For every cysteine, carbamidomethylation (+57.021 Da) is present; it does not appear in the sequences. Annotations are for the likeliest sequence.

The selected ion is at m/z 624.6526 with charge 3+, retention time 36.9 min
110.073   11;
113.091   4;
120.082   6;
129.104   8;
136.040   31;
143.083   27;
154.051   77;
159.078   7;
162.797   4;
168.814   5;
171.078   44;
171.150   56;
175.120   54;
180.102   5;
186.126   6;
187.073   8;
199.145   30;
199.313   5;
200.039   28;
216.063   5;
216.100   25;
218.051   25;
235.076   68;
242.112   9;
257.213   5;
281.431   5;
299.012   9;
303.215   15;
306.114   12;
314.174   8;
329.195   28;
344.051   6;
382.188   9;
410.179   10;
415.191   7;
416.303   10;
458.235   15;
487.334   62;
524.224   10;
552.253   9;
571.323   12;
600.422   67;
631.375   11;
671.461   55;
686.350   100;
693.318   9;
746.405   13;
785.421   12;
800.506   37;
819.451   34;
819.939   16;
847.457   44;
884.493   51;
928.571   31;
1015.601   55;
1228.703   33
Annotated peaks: {"y(1)": 175.120, "y(2)": 303.215, "y(3)": 416.303, "y(4)": 487.334, "y(5)": 600.422, "y(6)": 671.461, "y(7)": 800.506, "y(8)": 928.571, "y(9)": 1015.601, "y(11)": 1228.703, "y(16) 2+": 819.451, "b(2)": 235.076, "b(3)": 306.114, "b(14) 2+": 693.318, "y(14)-H2O 2+": 746.405, "b(2)-CH4SO": 171.078, "SQ internal": 216.100, "EAL internal": 314.174, "imm. H": 110.073}
What it could be: {"SM(+15.99)AGSGHNVSQEALAIKR": 0.99}
Modified residues: oxidation on M2; Calculated monoisotopic mass: 1870.9319 Da; Precursor mass error: +2.1 ppm; Organism: Homo sapiens; Neutral mass: 1870.936 Da; Order not fixed by the main ion series: S1-M2, G4-H7, N8-V9

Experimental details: Sample: Homo sapiens. Protein cleavage by trypsin. Fragmentation method: HCD.